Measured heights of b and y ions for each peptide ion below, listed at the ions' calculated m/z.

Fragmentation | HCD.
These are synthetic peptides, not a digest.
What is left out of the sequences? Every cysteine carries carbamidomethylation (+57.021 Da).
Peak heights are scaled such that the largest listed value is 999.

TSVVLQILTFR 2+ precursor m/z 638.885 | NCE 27
175.119 50 y1
189.087 200 b2
288.155 500 b3
322.187 120 y2
387.224 310 b4
389.235 30 y6²⁺
423.235 370 y3
445.777 50 y7²⁺
500.308 90 b5
536.319 400 y4
544.845 60 y9²⁺
628.366 60 b6
649.403 400 y5
741.451 70 b7
777.462 799 y6
854.535 40 b8
890.546 999 y7
989.614 639 y8
1088.683 150 y9

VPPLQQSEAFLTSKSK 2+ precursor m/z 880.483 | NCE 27
197.128 110 b2
234.145 30 y2
294.181 20 b3
362.240 10 y3
407.265 20 b4
449.272 20 y4
535.324 30 b5
550.320 30 y5
663.382 30 b6
782.422 150 y14²⁺
810.472 20 y7
830.949 999 y15²⁺
879.457 10 b8
881.509 20 y8
950.494 10 b9
1010.552 20 y9
1097.584 70 y10
1210.647 20 b11
1225.642 50 y11
1353.701 50 y12
1466.785 20 y13
1563.838 250 y14

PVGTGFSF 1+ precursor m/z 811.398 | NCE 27
166.086 30 y1
197.128 250 b2
253.118 260 y2
254.150 320 b3
355.198 589 b4
400.187 110 y3
412.219 290 b5
457.208 60 y4
558.256 200 y5
559.287 999 b6
615.277 719 y6
646.320 460 b7
714.346 230 y7

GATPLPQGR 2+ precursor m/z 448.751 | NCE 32
129.066 50 b2
175.119 30 y1
229.130 110 y4²⁺
230.114 90 b3
232.140 20 y2
285.672 20 y5²⁺
334.198 110 y6²⁺
360.199 20 y3
384.722 40 y7²⁺
457.252 999 y4
570.336 150 y5
667.389 669 y6
768.436 20 y7

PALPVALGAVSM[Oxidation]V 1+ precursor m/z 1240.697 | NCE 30
169.097 190 b2
265.122 70 y2
282.181 470 b3
352.154 260 y3
379.234 150 b4
451.222 60 y4
478.302 400 b5
522.259 30 y5
549.340 999 b6
579.281 90 y6
662.424 549 b7
692.365 160 y7
719.445 290 b8
763.402 120 y8
790.482 739 b9
889.551 450 b10
959.523 350 y10
976.583 150 b11
1072.607 50 y11
1123.618 30 b12

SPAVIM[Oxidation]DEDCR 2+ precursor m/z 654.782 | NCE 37
175.119 80 y1
185.092 529 b2
256.129 999 b3
335.150 809 y2
355.198 230 b4
450.177 80 y3
468.282 10 b5
477.686 20 y7²⁺
579.219 250 y4
611.266 20 y10²⁺
694.246 210 y5
841.281 210 y6
954.366 230 y7
1053.434 90 y8
1124.471 90 y9